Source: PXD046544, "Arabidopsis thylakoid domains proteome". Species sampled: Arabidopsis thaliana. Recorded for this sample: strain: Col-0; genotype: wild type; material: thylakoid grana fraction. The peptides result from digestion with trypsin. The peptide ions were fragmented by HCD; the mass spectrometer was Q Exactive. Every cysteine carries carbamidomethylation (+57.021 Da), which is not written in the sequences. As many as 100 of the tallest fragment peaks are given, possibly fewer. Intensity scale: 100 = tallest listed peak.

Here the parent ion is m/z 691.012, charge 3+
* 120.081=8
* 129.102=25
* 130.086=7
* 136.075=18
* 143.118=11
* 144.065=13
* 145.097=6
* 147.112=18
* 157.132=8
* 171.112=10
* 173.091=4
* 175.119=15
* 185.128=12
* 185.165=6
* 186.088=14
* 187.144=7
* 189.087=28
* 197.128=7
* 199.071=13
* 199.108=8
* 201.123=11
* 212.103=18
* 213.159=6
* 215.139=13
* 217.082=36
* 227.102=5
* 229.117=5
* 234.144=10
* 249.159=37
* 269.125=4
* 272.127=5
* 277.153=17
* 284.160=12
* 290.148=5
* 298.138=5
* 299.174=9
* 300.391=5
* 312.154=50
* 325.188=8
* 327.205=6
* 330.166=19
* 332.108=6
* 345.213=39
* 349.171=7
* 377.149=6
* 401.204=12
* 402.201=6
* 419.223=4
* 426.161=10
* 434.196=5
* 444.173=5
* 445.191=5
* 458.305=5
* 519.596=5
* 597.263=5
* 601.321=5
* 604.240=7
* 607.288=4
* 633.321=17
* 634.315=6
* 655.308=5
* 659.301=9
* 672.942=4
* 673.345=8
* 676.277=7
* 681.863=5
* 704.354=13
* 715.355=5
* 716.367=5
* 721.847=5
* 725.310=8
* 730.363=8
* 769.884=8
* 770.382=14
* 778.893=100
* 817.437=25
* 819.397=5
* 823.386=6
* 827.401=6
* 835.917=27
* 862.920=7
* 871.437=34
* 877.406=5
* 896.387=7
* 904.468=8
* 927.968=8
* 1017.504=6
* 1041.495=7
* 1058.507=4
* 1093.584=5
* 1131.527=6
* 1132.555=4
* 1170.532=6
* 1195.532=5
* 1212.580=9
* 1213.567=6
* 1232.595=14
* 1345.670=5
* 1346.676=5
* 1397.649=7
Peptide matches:
1) DTIANPNLTNCENRIPTK	99%
PTMs: only the fixed ones | Chemical formula: C85H143N27O31S | Calculated monoisotopic mass: 2070.0164 Da | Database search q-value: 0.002 | Measured neutral mass: 2070.014 Da | Specificity: one end was not made by the enzyme
Peak annotations: 129.102 = y1-H2O+ | 130.086 = y1-NH3+ | 147.112 = y1+ | 157.132 = internal IA-CO | 171.112 = internal PT-CO | 185.128 = internal IA | 186.088 = internal AN | 187.144 = internal TI-CO | 189.087 = a2+ | 197.128 = internal TI-H2O | 199.071 = b2-H2O+ | 199.108 = internal PT | 212.103 = internal NP | 215.139 = internal TI | 217.082 = b2+ | 312.154 = b3-H2O+ | 325.188 = internal PNL | 327.205 = y3-H2O+ | 330.166 = b3+ | 345.213 = y3+ | 401.204 = b4+ | 458.305 = y4+ | 673.345 = y11++ | 721.847 = y12-NH3++ | 730.363 = y12++ | 769.884 = y13-H2O++ | 770.382 = y13-NH3++ | 778.893 = y13++ | 827.401 = y14-NH3++ | 835.917 = y14++ | 862.920 = y15-NH3++ | 871.437 = y15++ | 927.968 = y16++ | 1017.504 = y8+ | 1232.595 = y10+ | 1345.670 = y11+ | 1346.676 = y11+ M+1